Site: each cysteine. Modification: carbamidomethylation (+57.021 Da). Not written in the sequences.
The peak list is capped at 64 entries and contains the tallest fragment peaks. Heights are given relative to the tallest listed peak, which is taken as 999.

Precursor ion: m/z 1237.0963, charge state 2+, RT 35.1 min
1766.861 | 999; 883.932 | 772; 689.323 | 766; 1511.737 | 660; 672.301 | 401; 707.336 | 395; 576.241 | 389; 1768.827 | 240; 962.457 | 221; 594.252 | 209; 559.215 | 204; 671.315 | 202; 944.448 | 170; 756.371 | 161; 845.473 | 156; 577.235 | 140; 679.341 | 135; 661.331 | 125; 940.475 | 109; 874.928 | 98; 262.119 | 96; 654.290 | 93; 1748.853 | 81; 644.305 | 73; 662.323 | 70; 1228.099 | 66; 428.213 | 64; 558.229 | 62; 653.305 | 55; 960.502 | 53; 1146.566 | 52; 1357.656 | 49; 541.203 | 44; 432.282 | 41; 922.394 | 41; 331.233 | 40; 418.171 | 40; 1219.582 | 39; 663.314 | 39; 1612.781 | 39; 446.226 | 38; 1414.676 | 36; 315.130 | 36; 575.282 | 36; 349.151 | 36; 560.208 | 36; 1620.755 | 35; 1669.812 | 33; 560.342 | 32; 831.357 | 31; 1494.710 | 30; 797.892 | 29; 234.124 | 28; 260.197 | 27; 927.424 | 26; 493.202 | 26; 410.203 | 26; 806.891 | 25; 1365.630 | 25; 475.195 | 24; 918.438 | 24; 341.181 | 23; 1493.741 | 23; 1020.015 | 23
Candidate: NFSSGTIPGTPGPNGEDGVEQTAIK
Certainty: very high, 99%
Could also be: none close
Mods: none | Theoretical neutral mass: 2472.1769 Da | Precursor error: +0.5 ppm | Share of listed intensity explained: 73% | Bonds covered: 17 of 24 | Observed mass: 2472.178 Da
Assigned peaks:
y18: 1766.86
y18++: 883.93
b7-H2O: 689.32
y15: 1511.74
b7: 707.34
b6-H2O: 576.24
b10: 962.46
b6: 594.25
b10-H2O: 944.45
y15++: 756.37
y8: 845.47
y13++: 679.34
y19++: 940.48
y18-H2O++: 874.93
b2: 262.12
y18-H2O: 1748.85
precursor-H2O++: 1228.10
y9: 960.50
y11: 1146.57
y13: 1357.66
y4: 432.28
y3: 331.23
b4-H2O: 418.17
y16: 1612.78
y14: 1414.68
b3: 349.15
y17: 1669.81
y5: 560.34
y15-NH3: 1494.71
y16-H2O++: 797.89
a2: 234.12
y2: 260.20
b5: 493.20
PGTPG internal: 410.20
y16++: 806.89
b5-H2O: 475.20

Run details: Conditions of this sample: run type: standard. The technique used to fragment the peptides was HCD. These are synthetic peptides, not a digest.